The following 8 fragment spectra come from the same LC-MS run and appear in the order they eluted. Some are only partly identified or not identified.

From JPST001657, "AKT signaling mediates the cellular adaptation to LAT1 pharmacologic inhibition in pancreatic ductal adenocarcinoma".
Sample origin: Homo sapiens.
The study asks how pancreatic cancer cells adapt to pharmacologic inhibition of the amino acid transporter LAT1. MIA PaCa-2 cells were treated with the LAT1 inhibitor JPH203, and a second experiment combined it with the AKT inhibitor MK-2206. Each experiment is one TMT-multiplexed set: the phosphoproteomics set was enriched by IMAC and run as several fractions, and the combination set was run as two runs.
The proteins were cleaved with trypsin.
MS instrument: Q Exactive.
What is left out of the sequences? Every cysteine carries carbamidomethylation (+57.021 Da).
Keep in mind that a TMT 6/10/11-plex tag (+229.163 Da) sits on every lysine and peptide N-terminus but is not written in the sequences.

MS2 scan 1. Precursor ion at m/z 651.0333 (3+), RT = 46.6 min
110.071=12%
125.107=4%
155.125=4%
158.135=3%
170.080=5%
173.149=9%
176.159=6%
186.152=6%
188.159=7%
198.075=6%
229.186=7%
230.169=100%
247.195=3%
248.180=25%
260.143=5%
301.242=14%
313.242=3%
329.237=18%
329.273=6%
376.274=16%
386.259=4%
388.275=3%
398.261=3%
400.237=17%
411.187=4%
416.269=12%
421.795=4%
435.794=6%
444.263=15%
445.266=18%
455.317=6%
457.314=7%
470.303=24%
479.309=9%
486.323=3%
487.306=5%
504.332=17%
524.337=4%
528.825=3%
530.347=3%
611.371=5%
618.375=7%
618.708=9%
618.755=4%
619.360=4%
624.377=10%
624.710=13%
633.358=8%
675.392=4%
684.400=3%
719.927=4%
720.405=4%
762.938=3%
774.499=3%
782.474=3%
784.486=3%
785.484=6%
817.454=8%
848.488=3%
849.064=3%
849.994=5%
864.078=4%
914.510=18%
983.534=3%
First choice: VSPKS(ph)PPTDQK
Probability: 0.99
Modified residues: phosphorylation on S5 | Monoisotopic mass: 1950.0796 Da
Assigned peaks:
230.169: intact tag
301.242: a1
329.237: b1
376.274: y1
388.275: a2
398.261: b2-H2O
411.187: int. PPTD
416.269: b2
435.794: b4²⁺
470.303: b5-H3PO4²⁺
486.323: y2-H2O
487.306: y2-NH3
504.332: y2
618.375: prec-H3PO4³⁺
618.708: prec-H3PO4³⁺+i
619.360: y3
675.392: b9-H3PO4²⁺
720.405: y4
762.938: y10-H3PO4²⁺
817.454: y5
914.510: y6
983.534: y7-H3PO4

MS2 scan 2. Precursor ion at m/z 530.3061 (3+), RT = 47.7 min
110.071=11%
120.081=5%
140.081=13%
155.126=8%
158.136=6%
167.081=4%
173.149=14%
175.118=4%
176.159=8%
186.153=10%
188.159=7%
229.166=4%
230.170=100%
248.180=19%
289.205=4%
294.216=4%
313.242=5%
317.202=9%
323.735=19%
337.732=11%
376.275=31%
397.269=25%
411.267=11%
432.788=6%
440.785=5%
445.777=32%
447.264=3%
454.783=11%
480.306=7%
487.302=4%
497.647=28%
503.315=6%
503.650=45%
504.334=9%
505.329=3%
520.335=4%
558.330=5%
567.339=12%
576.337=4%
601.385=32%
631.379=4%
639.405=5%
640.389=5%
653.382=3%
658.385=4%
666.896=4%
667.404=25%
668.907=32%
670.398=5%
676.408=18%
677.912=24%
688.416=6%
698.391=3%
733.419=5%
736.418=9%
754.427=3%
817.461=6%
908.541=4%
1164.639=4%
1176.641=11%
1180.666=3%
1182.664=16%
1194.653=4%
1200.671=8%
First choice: SKFS(ph)PQK
Probability: 0.99
Modified residues: phosphorylation on S4 | Monoisotopic mass: 1587.8994 Da
Assigned peaks:
120.081: immonium F
230.170: intact tag
289.205: a1
317.202: b1
337.732: b2²⁺
376.275: y1
411.267: b3²⁺
445.777: b4-H3PO4²⁺
487.302: y2-NH3
497.647: prec-H3PO4³⁺
504.334: y2
558.330: b6-H3PO4²⁺
601.385: y3

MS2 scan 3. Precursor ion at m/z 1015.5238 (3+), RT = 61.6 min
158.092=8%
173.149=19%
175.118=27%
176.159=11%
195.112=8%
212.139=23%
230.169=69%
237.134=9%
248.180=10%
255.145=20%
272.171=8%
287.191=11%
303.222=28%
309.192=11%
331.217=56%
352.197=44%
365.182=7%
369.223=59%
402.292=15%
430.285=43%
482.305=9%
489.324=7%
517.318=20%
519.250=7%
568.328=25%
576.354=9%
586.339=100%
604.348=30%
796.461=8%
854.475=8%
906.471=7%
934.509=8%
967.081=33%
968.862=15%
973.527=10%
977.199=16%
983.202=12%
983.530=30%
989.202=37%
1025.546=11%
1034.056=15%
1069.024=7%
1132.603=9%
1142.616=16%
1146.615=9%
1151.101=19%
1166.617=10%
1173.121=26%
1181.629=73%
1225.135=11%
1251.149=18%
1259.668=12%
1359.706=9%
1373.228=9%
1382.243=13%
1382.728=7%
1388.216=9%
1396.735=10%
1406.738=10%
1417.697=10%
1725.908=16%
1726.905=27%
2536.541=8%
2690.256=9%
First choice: TVSS(ph)PPTSPRPGSAATVSASTSNIIPPR
Probability: 0.45
Next best: TVSSPPTS(ph)PRPGSAATVSASTSNIIPPR (0.25); TVSSPPT(ph)SPRPGSAATVSASTSNIIPPR (0.15)
Assigned peaks (first sequence):
158.092: y1-NH3
175.118: y1
195.112: int. PP
230.169: intact tag
255.145: y2-NH3
272.171: y2
303.222: a1
331.217: b1
352.197: y3-NH3
369.223: y3
402.292: a2
430.285: b2
482.305: y4
489.324: a3
517.318: b3
586.339: b4-H3PO4
796.461: y7
1025.546: b20-H3PO4²⁺
1132.603: y23²⁺
1142.616: y11
1396.735: y14-NH3
1725.908: y18
1726.905: y18+i

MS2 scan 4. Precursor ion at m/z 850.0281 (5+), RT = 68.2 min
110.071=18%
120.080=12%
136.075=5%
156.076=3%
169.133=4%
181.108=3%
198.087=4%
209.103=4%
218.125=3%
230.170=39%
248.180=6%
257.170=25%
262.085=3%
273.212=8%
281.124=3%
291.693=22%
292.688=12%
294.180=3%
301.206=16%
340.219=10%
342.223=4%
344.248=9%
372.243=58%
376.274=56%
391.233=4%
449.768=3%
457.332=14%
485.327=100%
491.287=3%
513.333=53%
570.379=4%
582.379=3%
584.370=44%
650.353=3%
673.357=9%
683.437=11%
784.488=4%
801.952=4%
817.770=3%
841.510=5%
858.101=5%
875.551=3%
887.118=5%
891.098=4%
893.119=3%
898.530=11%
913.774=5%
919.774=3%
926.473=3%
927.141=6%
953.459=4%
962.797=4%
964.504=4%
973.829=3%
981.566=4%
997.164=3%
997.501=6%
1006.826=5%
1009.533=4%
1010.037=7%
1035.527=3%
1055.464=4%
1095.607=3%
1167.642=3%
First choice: AAIPPPVYEEQDRPRS(ph)PTGPSNSFLANM(ox)GGTVAHK
Probability: 0.75
Assigned peaks:
110.071: immonium H
120.080: immonium F
136.075: immonium Y
181.108: int. AH-CO
209.103: int. AH
230.170: intact tag
257.170: y2²⁺
262.085: int. NM(ox)
273.212: a1
292.688: y3²⁺
294.180: int. PPV
301.206: b1
342.223: y4²⁺
344.248: a2
372.243: b2
376.274: y1
391.233: int. PPPV
449.768: y7²⁺
457.332: a3
485.327: b3
513.333: y2
582.379: b4
584.370: y3
650.353: b15³⁺
683.437: y4
784.488: y5
841.510: y6
875.551: b7
898.530: y7
981.566: y8-CH4SO
1009.533: b16-H3PO4²⁺
1010.037: b16-H3PO4²⁺+i
1095.607: y9-CH4SO

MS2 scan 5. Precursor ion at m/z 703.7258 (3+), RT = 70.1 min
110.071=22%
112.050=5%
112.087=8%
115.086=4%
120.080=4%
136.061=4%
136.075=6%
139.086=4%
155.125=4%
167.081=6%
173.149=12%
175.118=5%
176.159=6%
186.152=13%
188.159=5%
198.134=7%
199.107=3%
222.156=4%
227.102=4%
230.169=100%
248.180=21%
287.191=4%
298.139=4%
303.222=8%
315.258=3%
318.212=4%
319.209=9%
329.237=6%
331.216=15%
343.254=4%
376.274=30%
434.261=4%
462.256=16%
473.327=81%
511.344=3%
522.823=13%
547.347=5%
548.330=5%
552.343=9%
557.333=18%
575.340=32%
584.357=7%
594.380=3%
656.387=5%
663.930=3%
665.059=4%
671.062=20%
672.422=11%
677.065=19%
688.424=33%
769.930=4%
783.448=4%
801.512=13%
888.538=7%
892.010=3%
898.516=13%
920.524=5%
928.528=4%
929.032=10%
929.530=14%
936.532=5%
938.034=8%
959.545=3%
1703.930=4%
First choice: TMLLLSRS(ph)PEAQPK
Probability: 0.99
Modified residues: phosphorylation on S8 | Monoisotopic mass: 2108.1471 Da
Assigned peaks:
112.087: immonium R-NH3
199.107: int. PE-CO
227.102: int. PE
230.169: intact tag
298.139: int. PEA
303.222: a1
331.216: b1
376.274: y1
434.261: a2
462.256: b2
473.327: y2
522.823: b7²⁺
547.347: a3
557.333: b3-H2O
575.340: b3
584.357: y3-NH3
671.062: prec-H3PO4³⁺
672.422: y4
688.424: b4
769.930: b12-H3PO4²⁺
783.448: y5-H2O
801.512: b5
888.538: b6
898.516: y6

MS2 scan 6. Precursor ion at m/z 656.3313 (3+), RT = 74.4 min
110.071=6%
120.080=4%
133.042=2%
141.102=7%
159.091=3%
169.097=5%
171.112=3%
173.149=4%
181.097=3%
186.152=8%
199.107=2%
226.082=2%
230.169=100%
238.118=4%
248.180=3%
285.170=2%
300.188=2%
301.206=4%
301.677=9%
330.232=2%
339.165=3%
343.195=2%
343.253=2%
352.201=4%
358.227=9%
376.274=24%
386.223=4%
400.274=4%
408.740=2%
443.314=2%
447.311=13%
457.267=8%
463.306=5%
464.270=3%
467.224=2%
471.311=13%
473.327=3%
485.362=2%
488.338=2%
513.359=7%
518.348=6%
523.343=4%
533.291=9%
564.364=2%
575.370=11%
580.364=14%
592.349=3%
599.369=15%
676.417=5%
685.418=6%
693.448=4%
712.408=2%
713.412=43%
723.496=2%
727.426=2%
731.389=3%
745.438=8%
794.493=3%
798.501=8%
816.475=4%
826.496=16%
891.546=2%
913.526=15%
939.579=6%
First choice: AYS(ph)PTCSPTLGFK
Probability: 0.70
Next best: AYSPTCS(ph)PTLGFK (0.20)
Assigned peaks (first sequence):
120.080: immonium F
133.042: immonium C(cam)
230.169: intact tag
301.206: b1
376.274: y1
464.270: b2
523.343: y2
533.291: b3-H3PO4
580.364: y3
676.417: y4-NH3
693.448: y4
731.389: b5-H3PO4
794.493: y5
891.546: y6

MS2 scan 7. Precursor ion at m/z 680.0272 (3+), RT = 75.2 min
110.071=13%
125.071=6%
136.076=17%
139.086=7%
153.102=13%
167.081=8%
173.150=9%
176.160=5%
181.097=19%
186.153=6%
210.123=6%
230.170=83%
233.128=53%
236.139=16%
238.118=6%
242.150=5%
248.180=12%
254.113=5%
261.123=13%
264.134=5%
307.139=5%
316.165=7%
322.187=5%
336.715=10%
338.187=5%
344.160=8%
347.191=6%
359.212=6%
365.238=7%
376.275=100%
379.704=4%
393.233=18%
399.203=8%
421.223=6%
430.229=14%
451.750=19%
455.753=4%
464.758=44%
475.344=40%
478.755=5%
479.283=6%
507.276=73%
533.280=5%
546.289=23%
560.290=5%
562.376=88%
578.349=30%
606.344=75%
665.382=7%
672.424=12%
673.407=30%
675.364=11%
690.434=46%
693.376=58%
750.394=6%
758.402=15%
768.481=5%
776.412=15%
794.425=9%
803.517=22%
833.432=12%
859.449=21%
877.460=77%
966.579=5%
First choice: YNVSTT(ph)PYLQSVK
Probability: 0.98
Modified residues: phosphorylation on T6 | Monoisotopic mass: 2037.0590 Da
Assigned peaks:
136.076: immonium Y
230.170: intact tag
233.128: int. PY-CO
242.150: int. LQ
261.123: int. PY
336.715: y4-H2O²⁺
365.238: a1
376.275: y1
393.233: b1
475.344: y2
479.283: a2
507.276: b2
562.376: y3
578.349: a3
606.344: b3
665.382: a4
672.424: y4-H2O
673.407: y4-NH3
675.364: b4-H2O
690.434: y4
693.376: b4
776.412: b5-H2O
794.425: b5
803.517: y5
877.460: b6-H3PO4
966.579: y6

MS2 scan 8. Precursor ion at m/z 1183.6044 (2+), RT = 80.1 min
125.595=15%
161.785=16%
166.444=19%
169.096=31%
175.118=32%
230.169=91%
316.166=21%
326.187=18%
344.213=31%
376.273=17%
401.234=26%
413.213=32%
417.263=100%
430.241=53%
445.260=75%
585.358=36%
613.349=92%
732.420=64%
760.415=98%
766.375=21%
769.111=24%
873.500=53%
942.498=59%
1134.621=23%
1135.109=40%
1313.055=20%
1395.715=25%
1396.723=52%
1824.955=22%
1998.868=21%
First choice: GGTPAFLPSSLS(ph)PQSSLPASR
Probability: 0.60
Next best: GGTPAFLPSS(ph)LSPQSSLPASR (0.15); GGTPAFLPS(ph)SLSPQSSLPASR (0.15)
Assigned peaks (first sequence):
169.096: int. PA
175.118: y1
230.169: intact tag
316.166: int. PAF
344.213: b2
413.213: y4-NH3
417.263: a3
430.241: y4
445.260: b3
585.358: a5
613.349: b5
732.420: a6
760.415: b6
873.500: b7
942.498: y9
1395.715: y14-H3PO4